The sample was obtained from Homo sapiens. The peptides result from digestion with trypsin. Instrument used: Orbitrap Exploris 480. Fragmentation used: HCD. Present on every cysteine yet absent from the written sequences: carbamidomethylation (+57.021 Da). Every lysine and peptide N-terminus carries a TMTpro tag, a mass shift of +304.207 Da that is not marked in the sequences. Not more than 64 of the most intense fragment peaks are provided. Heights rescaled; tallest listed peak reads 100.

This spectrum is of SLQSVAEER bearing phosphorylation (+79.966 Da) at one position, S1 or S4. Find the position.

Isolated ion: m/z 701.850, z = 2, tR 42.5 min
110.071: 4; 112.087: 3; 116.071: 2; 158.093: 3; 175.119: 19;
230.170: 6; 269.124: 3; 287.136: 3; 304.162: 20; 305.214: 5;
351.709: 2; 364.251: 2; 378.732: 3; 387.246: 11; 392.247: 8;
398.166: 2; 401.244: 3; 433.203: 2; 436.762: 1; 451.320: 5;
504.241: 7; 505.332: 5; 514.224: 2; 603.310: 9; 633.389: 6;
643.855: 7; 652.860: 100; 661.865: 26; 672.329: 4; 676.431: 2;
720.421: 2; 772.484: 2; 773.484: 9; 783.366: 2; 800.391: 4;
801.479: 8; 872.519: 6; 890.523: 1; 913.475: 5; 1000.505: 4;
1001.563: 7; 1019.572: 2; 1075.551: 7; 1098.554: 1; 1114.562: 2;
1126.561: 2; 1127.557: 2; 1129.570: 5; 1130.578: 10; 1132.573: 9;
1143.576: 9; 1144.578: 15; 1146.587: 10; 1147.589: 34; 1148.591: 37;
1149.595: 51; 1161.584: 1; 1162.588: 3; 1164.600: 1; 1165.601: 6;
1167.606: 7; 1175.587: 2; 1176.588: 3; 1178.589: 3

Ion(s) b(1) at 392.247, b(2) at 505.332 and b(3) at 633.389: match for S4, no match for S1. The residue carrying it is S4: SLQS[Phospho]VAEER.

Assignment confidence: very strong, 99%
Peak annotations: {"652.860": "p-H3PO4(2+)", "304.162": "y(2)", "175.119": "y(1)", "603.310": "y(5)", "392.247": "b(1)", "801.479": "b(5)-H3PO4", "1001.563": "b(7)-H3PO4", "504.241": "y(4)", "872.519": "b(6)-H3PO4", "633.389": "b(3)", "913.475": "y(8)-H3PO4", "505.332": "b(2)", "305.214": "intact tag", "672.329": "y(6)-H3PO4", "800.391": "b(4)", "112.087": "Imm-R-NH3", "158.093": "y(1)-NH3", "287.136": "y(2)-NH3", "433.203": "y(3)", "783.366": "b(4)-NH3", "364.251": "a(1)"}